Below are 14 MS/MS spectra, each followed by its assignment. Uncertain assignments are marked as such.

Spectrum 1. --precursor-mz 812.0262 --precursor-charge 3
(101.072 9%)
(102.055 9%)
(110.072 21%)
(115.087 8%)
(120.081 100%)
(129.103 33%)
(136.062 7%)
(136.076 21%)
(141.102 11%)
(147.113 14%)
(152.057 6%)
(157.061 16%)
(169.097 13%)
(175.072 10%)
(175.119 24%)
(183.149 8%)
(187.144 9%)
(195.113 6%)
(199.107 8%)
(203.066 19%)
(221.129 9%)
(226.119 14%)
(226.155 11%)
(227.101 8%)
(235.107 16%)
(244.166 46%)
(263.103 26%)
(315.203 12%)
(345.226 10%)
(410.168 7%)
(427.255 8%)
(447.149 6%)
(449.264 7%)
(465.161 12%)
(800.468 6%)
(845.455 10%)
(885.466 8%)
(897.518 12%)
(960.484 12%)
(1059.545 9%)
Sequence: NDTFS[+79.9663]SMTSNFPQPPSASLVAR
Estimated confidence: doubtful, 20%
Other contenders: NDTFSS[+79.9663]MTSNFPQPPSASLVAR (doubtful, 10%); NDTFSSMTS[+79.9663]NFPQPPSASLVAR (doubtful, 10%); NDT[+79.9663]FSSMTSNFPQPPSASLVAR (doubtful, 10%)
Positional isomers that this scan does not fully resolve.
Matched peaks for the leading candidate: 175.119 [y(1)]; 345.226 [y(3)]; 800.468 [y(8)]; 897.518 [y(9)]; 449.264 [y(9)++]; 101.072 [imm Q]; 120.081 [imm F]

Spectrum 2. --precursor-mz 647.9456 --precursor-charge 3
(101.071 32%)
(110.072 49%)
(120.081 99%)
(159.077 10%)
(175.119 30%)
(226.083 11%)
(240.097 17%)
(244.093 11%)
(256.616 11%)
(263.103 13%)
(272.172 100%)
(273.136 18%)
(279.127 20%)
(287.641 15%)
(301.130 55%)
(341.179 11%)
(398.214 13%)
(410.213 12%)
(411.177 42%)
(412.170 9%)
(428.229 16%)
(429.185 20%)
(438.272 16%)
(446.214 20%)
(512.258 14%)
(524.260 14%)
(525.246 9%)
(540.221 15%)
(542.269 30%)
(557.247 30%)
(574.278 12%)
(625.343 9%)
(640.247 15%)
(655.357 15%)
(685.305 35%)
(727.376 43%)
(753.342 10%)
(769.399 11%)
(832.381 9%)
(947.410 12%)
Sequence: HYQQQFDQNLNSS[+79.9663]PR
Estimated confidence: fairly confident, 90%
Other contenders: HYQQQFDQNLNS[+79.9663]SPR (doubtful, 10%)
Positional isomers that this scan does not fully resolve.
Matched peaks for the leading candidate: 175.119 [y(1)]; 272.172 [y(2)]; 640.247 [y(5)]; 301.130 [b(2)]; 429.185 [b(3)]; 557.247 [b(4)]; 279.127 [b(4)++]; 685.305 [b(5)]; 832.381 [b(6)]; 947.410 [b(7)]; 428.229 [y(4)-H3PO4]; 542.269 [y(5)-H3PO4]; 655.357 [y(6)-H3PO4]; 769.399 [y(7)-H3PO4]; 411.177 [b(3)-H2O]; 540.221 [b(4)-NH3]; 273.136 [a(2)]; 244.093 [int DQ]; 263.103 [int FD]; 101.071 [imm Q]; 110.072 [imm H]; 120.081 [imm F]

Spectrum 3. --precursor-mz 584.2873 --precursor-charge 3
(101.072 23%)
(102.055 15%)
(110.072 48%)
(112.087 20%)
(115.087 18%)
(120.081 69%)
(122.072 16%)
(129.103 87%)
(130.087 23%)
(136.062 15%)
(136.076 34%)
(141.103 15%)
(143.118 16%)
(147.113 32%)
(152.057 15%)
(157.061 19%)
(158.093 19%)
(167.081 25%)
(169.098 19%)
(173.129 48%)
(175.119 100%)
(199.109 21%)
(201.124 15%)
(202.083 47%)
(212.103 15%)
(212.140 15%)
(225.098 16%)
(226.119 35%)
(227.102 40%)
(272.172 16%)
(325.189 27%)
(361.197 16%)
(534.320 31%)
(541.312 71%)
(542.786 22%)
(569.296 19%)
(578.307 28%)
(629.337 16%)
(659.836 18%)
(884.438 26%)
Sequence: RASLET[+79.9663]FPEVPATPR
Estimated confidence: tentative, 45%
Other contenders: RAS[+79.9663]LETFPEVPATPR (doubtful, 10%)
Positional isomers that this scan does not fully resolve.
Matched peaks for the leading candidate: 175.119 [y(1)]; 272.172 [y(2)]; 541.312 [y(5)]; 158.093 [b(3)++]; 102.055 [imm E]; 112.087 [imm R-NH3]; 120.081 [imm F]

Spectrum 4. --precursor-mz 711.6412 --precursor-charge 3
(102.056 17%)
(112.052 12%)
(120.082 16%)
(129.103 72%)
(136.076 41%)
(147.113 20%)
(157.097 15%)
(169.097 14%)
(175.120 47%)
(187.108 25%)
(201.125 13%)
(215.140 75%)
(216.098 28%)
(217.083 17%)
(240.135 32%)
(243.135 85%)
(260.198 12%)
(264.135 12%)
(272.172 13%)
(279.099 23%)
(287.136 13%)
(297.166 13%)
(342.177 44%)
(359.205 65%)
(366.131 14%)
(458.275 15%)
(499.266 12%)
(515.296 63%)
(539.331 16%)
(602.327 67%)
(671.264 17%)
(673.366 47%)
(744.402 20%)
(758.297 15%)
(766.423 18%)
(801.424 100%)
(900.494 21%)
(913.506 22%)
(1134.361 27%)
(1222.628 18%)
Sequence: SQADS[+79.9663]EASYDVVGAASGVPSR
Estimated confidence: tentative, 60%
Other contenders: SQADSEAS[+79.9663]YDVVGAASGVPSR (doubtful, 25%); SQADSEASY[+79.9663]DVVGAASGVPSR (doubtful, 10%)
Positional isomers that this scan does not fully resolve.
Matched peaks for the leading candidate: 175.120 [y(1)]; 359.205 [y(3)]; 458.275 [y(4)]; 515.296 [y(5)]; 602.327 [y(6)]; 673.366 [y(7)]; 744.402 [y(8)]; 801.424 [y(9)]; 900.494 [y(10)]; 216.098 [b(2)]; 287.136 [b(3)]; 1134.361 [b(10)]; 342.177 [y(3)-NH3]; 671.264 [b(7)-H3PO4]; 758.297 [b(8)-H3PO4]; 129.103 [int VG-CO]; 157.097 [int VG]; 279.099 [int YD]; 366.131 [int SYD]; 102.056 [imm E]; 136.076 [imm Y]

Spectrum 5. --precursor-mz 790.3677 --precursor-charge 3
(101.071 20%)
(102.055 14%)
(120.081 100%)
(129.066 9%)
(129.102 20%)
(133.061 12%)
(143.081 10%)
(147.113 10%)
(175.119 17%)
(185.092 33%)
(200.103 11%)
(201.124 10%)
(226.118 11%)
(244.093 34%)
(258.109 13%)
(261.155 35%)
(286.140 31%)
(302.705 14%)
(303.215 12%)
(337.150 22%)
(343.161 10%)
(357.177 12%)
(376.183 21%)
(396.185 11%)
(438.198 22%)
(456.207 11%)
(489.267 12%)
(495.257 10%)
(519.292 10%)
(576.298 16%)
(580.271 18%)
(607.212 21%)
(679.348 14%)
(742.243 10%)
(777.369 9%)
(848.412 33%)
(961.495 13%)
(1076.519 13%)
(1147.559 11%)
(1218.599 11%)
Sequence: [+42.0106]-AATS[+79.9663]TAAVDQLAADLGNTSLDNK
Estimated confidence: leaning, 80%
Other contenders: [+42.0106]-AATST[+79.9663]AAVDQLAADLGNTSLDNK (doubtful, 15%)
Positional isomers that this scan does not fully resolve.
Matched peaks for the leading candidate: 147.113 [y(1)]; 261.155 [y(2)]; 376.183 [y(3)]; 489.267 [y(4)]; 576.298 [y(5)]; 848.412 [y(8)]; 961.495 [y(9)]; 1076.519 [y(10)]; 1147.559 [y(11)]; 1218.599 [y(12)]; 185.092 [b(2)]; 286.140 [b(3)]; 129.102 [y(1)-H2O]; 456.207 [b(5)-H3PO4]; 607.212 [b(6)-H2O]; 258.109 [int AAD]; 343.161 [int VDQ]; 357.177 [int DQL]; 101.071 [imm Q]

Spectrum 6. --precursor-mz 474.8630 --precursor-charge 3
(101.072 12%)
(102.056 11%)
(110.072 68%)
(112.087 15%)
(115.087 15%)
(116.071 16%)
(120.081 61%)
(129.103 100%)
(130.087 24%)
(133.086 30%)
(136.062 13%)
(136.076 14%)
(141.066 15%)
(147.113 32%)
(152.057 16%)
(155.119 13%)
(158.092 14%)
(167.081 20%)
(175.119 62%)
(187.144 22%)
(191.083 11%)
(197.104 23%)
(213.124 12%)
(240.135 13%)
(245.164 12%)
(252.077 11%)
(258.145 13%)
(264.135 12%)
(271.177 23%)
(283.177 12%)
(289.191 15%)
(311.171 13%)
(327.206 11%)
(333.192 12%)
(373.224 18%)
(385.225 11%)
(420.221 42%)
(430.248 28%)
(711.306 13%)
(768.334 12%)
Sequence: GRPSES[+79.9663]DGHSASR
Estimated confidence: leaning, 75%
Other contenders: GRPS[+79.9663]ESDGHSASR (doubtful, 25%)
Positional isomers that this scan does not fully resolve.
Matched peaks for the leading candidate: 175.119 [y(1)]; 333.192 [y(3)]; 420.221 [y(4)]; 264.135 [b(5)++]; 158.092 [y(1)-NH3]; 197.104 [b(2)-NH3]; 711.306 [b(7)-H3PO4]; 768.334 [b(8)-H3PO4]; 102.056 [imm E]; 110.072 [imm H]; 112.087 [imm R-NH3]

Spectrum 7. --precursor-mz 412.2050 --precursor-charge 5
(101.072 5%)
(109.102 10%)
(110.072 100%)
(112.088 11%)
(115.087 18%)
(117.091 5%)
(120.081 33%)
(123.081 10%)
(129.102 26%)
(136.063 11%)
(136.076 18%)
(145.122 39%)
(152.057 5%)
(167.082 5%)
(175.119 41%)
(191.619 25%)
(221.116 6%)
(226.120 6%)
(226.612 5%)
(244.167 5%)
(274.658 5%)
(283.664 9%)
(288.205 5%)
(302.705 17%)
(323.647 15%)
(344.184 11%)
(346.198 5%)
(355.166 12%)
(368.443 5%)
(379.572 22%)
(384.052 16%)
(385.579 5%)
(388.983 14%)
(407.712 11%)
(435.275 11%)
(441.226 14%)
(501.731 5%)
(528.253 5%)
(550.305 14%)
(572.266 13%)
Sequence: KSHLQPQLS[+79.9663]PSSHDFLR
Estimated confidence: leaning, 75%
Other contenders: KSHLQPQLSPS[+79.9663]SHDFLR (doubtful, 5%)
Positional isomers that this scan does not fully resolve.
Matched peaks for the leading candidate: 175.119 [y(1)]; 288.205 [y(2)]; 435.275 [y(3)]; 550.305 [y(4)]; 344.184 [y(5)++]; 346.198 [b(6)++]; 101.072 [imm Q]; 110.072 [imm H]; 112.088 [imm R-NH3]; 120.081 [imm F]

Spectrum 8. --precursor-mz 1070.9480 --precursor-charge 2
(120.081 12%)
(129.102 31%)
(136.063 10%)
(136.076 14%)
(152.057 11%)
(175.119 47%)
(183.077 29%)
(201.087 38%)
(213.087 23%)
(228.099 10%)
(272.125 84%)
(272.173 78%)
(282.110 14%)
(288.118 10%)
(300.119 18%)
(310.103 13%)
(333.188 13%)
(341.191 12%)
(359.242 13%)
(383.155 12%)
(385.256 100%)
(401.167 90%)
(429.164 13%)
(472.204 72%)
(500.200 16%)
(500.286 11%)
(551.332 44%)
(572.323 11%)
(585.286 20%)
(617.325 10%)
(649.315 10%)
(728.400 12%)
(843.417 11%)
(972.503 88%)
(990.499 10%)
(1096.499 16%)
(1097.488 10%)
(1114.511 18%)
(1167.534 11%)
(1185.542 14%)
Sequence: GSTPDSEALAS[+79.9663]SDDEVDPLR
Estimated confidence: tentative, 50%
Other contenders: GSTPDSEALASS[+79.9663]DDEVDPLR (tentative, 40%)
Positional isomers that this scan does not fully resolve.
Matched peaks for the leading candidate: 175.119 [y(1)]; 385.256 [y(3)]; 500.286 [y(4)]; 728.400 [y(6)]; 843.417 [y(7)]; 1114.511 [y(10)-H3PO4]; 1185.542 [y(11)-H3PO4]; 228.099 [b(3)-H2O]; 282.110 [int PDS-H2O]; 288.118 [int SEA]; 300.119 [int PDS]; 401.167 [int STPD]; 429.164 [int PDSE]; 500.200 [int PDSEA]

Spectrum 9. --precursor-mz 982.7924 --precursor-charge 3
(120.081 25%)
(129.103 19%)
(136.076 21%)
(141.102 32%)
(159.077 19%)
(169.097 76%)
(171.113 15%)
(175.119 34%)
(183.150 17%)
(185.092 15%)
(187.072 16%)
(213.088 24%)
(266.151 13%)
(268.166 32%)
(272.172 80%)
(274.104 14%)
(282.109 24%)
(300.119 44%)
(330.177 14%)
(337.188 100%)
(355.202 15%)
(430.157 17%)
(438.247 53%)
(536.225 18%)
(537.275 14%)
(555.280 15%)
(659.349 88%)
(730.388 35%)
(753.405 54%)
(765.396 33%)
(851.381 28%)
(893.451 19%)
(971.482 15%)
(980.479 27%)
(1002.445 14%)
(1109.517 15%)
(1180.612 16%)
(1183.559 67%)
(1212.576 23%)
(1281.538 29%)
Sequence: DASSSPSPTATPIPAVSVPDSMPFAPS[+79.9663]PR
Estimated confidence: fairly confident, 90%
Other contenders: none in contention
Matched peaks: 175.119 [y(1)]; 272.172 [y(2)]; 536.225 [y(4)]; 851.381 [y(7)]; 1281.538 [y(11)]; 187.072 [b(2)]; 274.104 [b(3)]; 1002.445 [b(11)]; 1212.576 [b(13)]; 438.247 [y(4)-H3PO4]; 753.405 [y(7)-H3PO4]; 971.482 [y(9)-H3PO4]; 1183.559 [y(11)-H3PO4]; 430.157 [b(5)-H2O]; 159.077 [a(2)]; 141.102 [int PA-CO]; 169.097 [int PA]; 171.113 [int AV]; 185.092 [int SP]; 213.088 [int PD]; 268.166 [int PAV]; 282.109 [int PDS-H2O]; 300.119 [int PDS]; 555.280 [int PSPTAT]; 120.081 [imm F]

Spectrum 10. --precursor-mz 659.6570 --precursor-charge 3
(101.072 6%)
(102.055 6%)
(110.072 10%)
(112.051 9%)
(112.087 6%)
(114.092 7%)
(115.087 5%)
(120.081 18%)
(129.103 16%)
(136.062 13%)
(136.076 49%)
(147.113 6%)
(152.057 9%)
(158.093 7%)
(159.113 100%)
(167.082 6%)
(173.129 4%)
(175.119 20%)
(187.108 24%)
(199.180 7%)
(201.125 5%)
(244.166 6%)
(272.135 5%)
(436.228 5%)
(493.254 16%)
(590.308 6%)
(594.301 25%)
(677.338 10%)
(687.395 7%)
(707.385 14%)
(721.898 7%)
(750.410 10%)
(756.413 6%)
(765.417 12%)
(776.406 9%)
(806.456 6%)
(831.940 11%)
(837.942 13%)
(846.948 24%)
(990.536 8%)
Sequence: SVYSS[+79.9663]VRQPSVLTGFGGR
Estimated confidence: fairly confident, 90%
Other contenders: none in contention
Matched peaks: 175.119 [y(1)]; 436.228 [y(4)]; 493.254 [y(5)]; 594.301 [y(6)]; 707.385 [y(7)]; 806.456 [y(8)]; 990.536 [y(10)]; 687.395 [y(13)++]; 187.108 [b(2)]; 158.093 [y(1)-NH3]; 272.135 [y(3)-NH3]; 721.898 [y(14)-H3PO4++]; 765.417 [y(15)-H3PO4++]; 846.948 [y(16)-H3PO4++]; 159.113 [a(2)]; 101.072 [imm Q]; 112.087 [imm R-NH3]; 120.081 [imm F]; 136.076 [imm Y]

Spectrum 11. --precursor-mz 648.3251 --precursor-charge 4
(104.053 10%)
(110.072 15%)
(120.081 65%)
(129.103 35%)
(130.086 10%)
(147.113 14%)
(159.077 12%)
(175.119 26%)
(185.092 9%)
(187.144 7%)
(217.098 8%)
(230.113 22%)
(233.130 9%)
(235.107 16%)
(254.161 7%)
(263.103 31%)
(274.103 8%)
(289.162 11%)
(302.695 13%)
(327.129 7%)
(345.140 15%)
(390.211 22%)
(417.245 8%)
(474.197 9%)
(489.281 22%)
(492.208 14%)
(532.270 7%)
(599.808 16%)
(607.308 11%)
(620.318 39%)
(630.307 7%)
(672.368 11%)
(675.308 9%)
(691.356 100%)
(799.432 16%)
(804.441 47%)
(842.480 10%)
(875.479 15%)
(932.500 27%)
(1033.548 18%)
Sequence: KLNSQTIGVM[+15.9949]ITAS[+79.9663]HNPAVDNGVK
Estimated confidence: tentative, 55%
Other contenders: KLNSQTIGVM[+15.9949]IT[+79.9663]ASHNPAVDNGVK (doubtful, 30%)
Positional isomers that this scan does not fully resolve.
Matched peaks for the leading candidate: 147.113 [y(1)]; 417.245 [y(4)]; 532.270 [y(5)]; 799.432 [y(8)]; 672.368 [b(6)]; 842.480 [b(8)]; 630.307 [b(17)+++]; 129.103 [y(1)-H2O]; 130.086 [y(1)-NH3]; 104.053 [imm M]; 110.072 [imm H]

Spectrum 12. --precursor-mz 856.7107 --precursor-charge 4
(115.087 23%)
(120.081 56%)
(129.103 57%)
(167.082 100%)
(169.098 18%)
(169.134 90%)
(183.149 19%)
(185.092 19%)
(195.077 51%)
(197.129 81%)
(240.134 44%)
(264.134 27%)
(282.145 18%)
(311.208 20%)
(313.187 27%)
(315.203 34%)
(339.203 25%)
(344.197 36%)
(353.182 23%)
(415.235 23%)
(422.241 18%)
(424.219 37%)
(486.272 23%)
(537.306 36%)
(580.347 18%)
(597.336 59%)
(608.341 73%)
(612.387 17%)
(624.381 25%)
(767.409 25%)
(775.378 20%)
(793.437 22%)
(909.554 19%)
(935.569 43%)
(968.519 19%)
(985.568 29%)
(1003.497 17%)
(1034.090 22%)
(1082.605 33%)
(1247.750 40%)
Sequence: AAPVFPPSAALAPS[+79.9663]PPQQNLAAPSKPLKPANPAK
Estimated confidence: leaning, 80%
Other contenders: AAPVFPPS[+79.9663]AALAPSPPQQNLAAPSKPLKPANPAK (doubtful, 10%)
Positional isomers that this scan does not fully resolve.
Matched peaks for the leading candidate: 315.203 [y(3)]; 597.336 [y(6)]; 935.569 [y(9)]; 1247.750 [y(12)]; 624.381 [y(12)++]; 985.568 [y(19)++]; 1034.090 [y(20)++]; 240.134 [b(3)]; 339.203 [b(4)]; 486.272 [b(5)]; 767.409 [b(8)]; 129.103 [y(1)-H2O]; 115.087 [a(2)]; 311.208 [a(4)]; 264.134 [int PPS-H2O]; 282.145 [int PPS]; 313.187 [int PSK]; 344.197 [int PVF]; 353.182 [int PPSA]; 415.235 [int APVF]; 424.219 [int PPSAA]; 537.306 [int PPSAAL]; 120.081 [imm F]

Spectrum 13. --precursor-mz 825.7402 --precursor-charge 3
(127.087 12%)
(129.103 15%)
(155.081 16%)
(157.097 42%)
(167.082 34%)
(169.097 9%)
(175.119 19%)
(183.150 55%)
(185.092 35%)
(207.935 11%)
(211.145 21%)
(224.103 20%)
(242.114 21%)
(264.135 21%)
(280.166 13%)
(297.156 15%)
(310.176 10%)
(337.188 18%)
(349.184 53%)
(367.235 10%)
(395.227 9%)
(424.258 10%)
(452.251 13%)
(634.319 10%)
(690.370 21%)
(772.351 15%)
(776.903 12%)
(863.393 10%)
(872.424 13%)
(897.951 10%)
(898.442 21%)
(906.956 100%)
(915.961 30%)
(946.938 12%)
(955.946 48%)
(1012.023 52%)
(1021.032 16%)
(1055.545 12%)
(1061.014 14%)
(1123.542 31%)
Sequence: LGPSPIPAQAPRS[+79.9663]PQTYAVDSSR
Estimated confidence: fairly confident, 90%
Other contenders: none in contention
Matched peaks: 175.119 [y(1)]; 349.184 [y(3)]; 634.319 [y(6)]; 1123.542 [y(10)]; 772.351 [y(13)++]; 955.946 [y(17)++]; 1061.014 [y(19)++]; 452.251 [b(5)]; 863.393 [y(15)-NH3++]; 906.956 [y(17)-H3PO4++]; 946.938 [y(17)-H2O++]; 1012.023 [y(19)-H3PO4++]; 1055.545 [y(20)-H3PO4++]; 337.188 [b(4)-H2O]; 424.258 [a(5)]; 127.087 [int GP-CO]; 155.081 [int GP]; 157.097 [int PS-CO]; 167.082 [int PS-H2O]; 169.097 [int PA]; 183.150 [int PI-CO]; 185.092 [int PS]; 211.145 [int PI]; 224.103 [int GPS-H2O]; 242.114 [int GPS]; 297.156 [int PAQ]

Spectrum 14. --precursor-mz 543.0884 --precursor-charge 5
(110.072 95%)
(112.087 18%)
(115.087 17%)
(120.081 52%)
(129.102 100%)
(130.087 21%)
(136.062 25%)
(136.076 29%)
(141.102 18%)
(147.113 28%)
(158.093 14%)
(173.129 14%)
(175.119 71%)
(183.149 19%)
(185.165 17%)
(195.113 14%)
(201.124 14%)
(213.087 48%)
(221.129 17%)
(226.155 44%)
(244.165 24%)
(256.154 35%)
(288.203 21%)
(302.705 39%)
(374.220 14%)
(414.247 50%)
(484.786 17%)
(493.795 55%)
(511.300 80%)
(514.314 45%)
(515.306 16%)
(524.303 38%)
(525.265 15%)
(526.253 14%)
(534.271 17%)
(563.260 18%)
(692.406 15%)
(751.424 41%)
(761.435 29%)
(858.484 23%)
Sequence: RGPVGGINPPPGRS[+79.9663]PTTATPPLPPAAR
Estimated confidence: doubtful, 35%
Other contenders: RGPVGGINPPPGRSPTTAT[+79.9663]PPLPPAAR (doubtful, 10%); RGPVGGINPPPGRSPTT[+79.9663]ATPPLPPAAR (doubtful, 5%); RGPVGGINPPPGRSPT[+79.9663]TATPPLPPAAR (doubtful, 5%)
Positional isomers that this scan does not fully resolve.
Matched peaks for the leading candidate: 175.119 [y(1)]; 414.247 [y(4)]; 511.300 [y(5)]; 256.154 [y(5)++]; 751.424 [b(8)]; 158.093 [y(1)-NH3]; 112.087 [imm R-NH3]

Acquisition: This sample is of Neurospora crassa origin. Digest: trypsin. The experiment used Q Exactive as its mass spectrometer.